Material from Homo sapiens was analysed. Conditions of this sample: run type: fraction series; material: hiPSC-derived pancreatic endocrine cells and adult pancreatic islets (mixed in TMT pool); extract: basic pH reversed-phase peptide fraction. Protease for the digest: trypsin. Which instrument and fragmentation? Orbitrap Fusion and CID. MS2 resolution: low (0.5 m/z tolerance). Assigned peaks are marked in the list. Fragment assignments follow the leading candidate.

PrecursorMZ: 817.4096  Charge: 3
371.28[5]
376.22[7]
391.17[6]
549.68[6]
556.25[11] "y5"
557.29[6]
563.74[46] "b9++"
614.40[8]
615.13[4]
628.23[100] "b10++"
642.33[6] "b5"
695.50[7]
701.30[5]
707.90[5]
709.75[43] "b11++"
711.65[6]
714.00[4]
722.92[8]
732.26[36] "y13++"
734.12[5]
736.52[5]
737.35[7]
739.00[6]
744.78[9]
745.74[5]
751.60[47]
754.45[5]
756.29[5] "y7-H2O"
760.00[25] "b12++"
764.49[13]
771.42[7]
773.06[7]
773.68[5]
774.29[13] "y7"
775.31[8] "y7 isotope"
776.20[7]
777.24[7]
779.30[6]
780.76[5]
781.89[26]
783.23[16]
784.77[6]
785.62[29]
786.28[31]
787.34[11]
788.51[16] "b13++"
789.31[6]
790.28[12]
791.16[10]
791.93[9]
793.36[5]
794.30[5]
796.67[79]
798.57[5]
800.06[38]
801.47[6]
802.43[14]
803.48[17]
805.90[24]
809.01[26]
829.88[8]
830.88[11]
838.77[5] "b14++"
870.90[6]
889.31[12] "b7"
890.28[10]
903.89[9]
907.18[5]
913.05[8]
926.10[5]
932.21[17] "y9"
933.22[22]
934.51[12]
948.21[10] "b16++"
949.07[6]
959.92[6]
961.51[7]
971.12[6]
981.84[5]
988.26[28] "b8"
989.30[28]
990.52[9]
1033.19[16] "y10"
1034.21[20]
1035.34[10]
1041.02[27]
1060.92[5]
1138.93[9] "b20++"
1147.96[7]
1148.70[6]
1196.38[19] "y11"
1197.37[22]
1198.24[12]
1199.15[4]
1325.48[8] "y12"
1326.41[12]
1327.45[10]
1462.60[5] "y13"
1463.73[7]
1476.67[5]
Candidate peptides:
1. (+229.16)-GLNGAC(+57.02)SVHEYTGTFAGQPVR (confident, 99%)
Precursor error: +2.4 ppm | Cleavages seen: 11 of 20 | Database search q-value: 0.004 | Organism: Homo sapiens | Measured neutral mass: 2449.207 Da | Residues the ladder does not order: G1-A5, C6-S7, F15-A16, G17-V20